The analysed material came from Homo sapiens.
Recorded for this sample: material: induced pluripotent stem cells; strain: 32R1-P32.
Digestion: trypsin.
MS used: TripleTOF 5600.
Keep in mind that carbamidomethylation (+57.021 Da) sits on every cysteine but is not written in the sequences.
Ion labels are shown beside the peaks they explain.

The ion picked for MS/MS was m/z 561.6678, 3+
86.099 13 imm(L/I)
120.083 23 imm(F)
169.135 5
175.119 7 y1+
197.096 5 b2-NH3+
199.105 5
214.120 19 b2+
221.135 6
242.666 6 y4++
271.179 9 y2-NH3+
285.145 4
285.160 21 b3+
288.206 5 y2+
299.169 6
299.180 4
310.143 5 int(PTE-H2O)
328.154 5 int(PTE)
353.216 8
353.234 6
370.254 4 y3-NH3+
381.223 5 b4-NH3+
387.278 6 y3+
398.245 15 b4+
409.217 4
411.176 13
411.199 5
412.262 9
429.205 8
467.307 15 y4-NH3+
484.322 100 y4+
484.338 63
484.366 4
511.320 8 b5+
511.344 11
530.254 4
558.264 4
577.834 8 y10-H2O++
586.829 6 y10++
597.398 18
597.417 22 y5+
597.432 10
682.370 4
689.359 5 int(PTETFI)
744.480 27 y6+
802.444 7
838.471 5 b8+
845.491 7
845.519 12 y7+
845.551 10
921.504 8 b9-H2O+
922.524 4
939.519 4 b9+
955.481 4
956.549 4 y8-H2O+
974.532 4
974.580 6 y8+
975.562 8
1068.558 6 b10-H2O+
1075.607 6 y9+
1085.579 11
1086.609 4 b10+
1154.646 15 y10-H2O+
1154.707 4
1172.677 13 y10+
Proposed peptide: VNALLPTETFIPVIR
Chance of being right: 0.99
Competing matches: n/a
Modified residues: none; Theoretical neutral mass: 1681.9767 Da; Mass error: +2.9 ppm; Cleavages seen: 13 of 14; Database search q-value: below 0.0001; Neutral mass: 1681.982 Da